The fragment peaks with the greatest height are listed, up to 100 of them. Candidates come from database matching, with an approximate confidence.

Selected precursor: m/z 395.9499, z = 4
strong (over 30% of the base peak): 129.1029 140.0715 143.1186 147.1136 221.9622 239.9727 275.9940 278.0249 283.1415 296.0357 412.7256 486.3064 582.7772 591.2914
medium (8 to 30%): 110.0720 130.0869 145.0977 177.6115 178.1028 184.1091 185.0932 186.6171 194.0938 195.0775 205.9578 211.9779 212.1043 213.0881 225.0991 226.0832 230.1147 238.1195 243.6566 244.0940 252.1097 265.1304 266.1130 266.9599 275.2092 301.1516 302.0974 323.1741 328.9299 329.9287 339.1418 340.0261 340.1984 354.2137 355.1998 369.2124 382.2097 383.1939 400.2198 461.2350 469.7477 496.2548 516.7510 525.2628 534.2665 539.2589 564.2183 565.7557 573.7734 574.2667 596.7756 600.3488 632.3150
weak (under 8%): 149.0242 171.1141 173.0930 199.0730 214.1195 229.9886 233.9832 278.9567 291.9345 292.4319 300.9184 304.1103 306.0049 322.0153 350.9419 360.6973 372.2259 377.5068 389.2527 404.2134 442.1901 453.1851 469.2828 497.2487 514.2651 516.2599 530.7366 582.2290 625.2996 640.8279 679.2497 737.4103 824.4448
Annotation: 110.0720 = H immonium, 129.1029 = y1-H2O, 130.0869 = y1-NH3, 147.1136 = y1, 186.6171 = y3-NH3^2, 212.1043 = b2-H2O, 213.0881 = b2-NH3, 230.1147 = b2, 243.6566 = y4^2, 275.2092 = y2, 283.1415 = b3-H2O, 301.1516 = b3, 339.1418 = int. NSH, 340.1984 = int. PNK, 360.6973 = y6-NH3^2, 369.2124 = y6^2, 372.2259 = y3-NH3, 382.2097 = b4-H2O, 383.1939 = b4-NH3, 389.2527 = y3, 400.2198 = b4, 404.2134 = y7-NH3^2, 412.7256 = y7^2, 453.1851 = int. NSHN, 461.2350 = y8-NH3^2, 469.2828 = y4-NH3, 469.7477 = y8^2, 486.3064 = y4, 496.2548 = b5-H2O, 514.2651 = b5, 525.2628 = y9-H2O^2, 534.2665 = y9^2, 582.7772 = y10-NH3^2, 591.2914 = y10^2, 596.7756 = b11^2, 600.3488 = y5, 625.2996 = b6-H2O, 632.3150 = y11-NH3^2, 640.8279 = y11^2, 737.4103 = y6, 824.4448 = y7
Leading candidate: QTAVNENSHNPNKK
Estimated confidence: confident, 99%
Other candidates: -
PTMs: none
Molecular formula: C64H105N23O24
Monoisotopic mass: 1579.7703 Da
Mass error: +0.1 ppm
Matched intensity: 44%
Cleavages seen: 12 of 13
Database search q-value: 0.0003
Observed mass: 1579.770 Da

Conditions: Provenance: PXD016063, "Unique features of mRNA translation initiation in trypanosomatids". Species in the dataset: Leishmania tarentolae and Trypanosoma cruzi strain CL Brener. The study determines the cryo-EM structure of the 43S pre-initiation complex from Trypanosoma cruzi and compares features with mammals. Mass spectrometry identified the protein composition of purified initiation complexes, including a kinetoplastid-specific DDX60-like helicase. Digestion: trypsin. Mass spectrometer used: Q Exactive.